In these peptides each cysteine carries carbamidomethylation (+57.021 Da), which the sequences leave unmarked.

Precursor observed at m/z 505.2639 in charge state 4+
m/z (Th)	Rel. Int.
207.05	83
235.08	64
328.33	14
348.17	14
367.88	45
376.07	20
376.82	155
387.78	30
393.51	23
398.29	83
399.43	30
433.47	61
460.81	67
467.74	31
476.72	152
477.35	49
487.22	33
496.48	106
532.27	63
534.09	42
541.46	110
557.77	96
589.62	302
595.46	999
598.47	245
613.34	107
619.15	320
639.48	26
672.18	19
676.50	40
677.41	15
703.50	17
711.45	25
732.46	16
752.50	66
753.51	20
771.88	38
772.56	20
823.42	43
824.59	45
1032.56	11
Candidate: YALKEAFNESIPHTIER, probability 50%; alternatively YALKEAFNESIPHTLER, probability 50%
I/L variants: identical fragment masses.
Neutral mass: 2017.026 Da
Identified fragments, assuming the first: 595.46 -> y15+++, 619.15 -> y16+++, 589.62 -> y10-H2O++ or y15-H2O+++, 598.47 -> y10++, 376.82 -> y6++, 476.72 -> y8++, 541.46 -> y9++, 613.34 -> y16-H2O+++, 557.77 -> y14+++, 207.05 -> a2, 752.50 -> y6, 235.08 -> b2, 433.47 -> y7++, 823.42 -> b7, 534.09 -> b9++, 676.50 -> b6, 771.88 -> y13++, 753.51 -> y6 iso1, 677.41 -> b6 iso1

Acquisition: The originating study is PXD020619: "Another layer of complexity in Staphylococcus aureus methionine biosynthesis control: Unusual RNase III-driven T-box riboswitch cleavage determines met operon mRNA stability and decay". This one is from Staphylococcus aureus subsp. aureus str. Newman. Sample conditions: strain: Newman; material: cells; medium: chemically defined medium without methionine; treatment: methionine addition after methionine deprivation; dose: 10 mM methionine. Digest: trypsin. Expect fragment mass errors of up to 0.5 m/z.